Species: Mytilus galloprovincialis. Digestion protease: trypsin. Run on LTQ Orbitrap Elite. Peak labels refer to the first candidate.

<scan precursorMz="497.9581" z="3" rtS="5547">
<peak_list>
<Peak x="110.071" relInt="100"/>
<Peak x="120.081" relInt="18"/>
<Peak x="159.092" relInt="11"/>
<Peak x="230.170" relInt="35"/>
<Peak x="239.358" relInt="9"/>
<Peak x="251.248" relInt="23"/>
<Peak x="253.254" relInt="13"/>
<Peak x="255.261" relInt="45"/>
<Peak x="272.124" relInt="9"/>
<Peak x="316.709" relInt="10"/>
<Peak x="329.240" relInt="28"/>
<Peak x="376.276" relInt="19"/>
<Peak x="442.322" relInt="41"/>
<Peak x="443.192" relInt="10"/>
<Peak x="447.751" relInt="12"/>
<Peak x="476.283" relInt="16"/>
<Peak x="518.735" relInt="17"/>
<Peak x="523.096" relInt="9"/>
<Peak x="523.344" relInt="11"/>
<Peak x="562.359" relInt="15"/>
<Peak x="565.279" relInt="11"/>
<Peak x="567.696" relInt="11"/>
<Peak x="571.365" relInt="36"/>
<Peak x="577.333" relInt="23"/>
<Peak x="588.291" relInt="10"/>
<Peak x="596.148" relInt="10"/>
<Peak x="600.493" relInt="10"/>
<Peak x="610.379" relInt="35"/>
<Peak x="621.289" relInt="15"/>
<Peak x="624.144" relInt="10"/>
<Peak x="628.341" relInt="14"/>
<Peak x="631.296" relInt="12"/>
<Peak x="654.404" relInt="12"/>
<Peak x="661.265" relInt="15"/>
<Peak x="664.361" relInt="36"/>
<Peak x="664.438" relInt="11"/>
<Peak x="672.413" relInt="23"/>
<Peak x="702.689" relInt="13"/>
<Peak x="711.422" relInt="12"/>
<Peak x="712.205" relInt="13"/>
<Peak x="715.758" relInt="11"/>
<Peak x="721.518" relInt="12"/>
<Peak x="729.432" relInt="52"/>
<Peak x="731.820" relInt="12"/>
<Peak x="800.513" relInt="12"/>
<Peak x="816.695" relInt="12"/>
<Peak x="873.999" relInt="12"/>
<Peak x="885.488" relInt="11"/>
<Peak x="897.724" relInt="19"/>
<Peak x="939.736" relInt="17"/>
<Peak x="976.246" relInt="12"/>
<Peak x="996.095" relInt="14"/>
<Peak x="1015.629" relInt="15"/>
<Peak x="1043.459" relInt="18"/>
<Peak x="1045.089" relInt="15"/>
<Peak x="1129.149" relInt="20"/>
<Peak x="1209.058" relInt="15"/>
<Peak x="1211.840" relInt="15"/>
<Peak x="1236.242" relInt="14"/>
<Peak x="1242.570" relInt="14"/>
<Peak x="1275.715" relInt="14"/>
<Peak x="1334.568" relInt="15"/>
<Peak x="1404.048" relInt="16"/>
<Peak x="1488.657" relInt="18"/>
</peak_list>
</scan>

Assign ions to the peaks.
mz,ion
476.28,y4
577.33,y5
664.36,y6
329.24,b1
442.32,b2
571.37,b3
672.41,b4
729.43,b5
654.40,b4-H2O
711.42,b5-H2O
230.17,intact tag

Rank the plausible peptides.
1) [+229.1629]-VLETGVSTTVTR (confidence 0.99)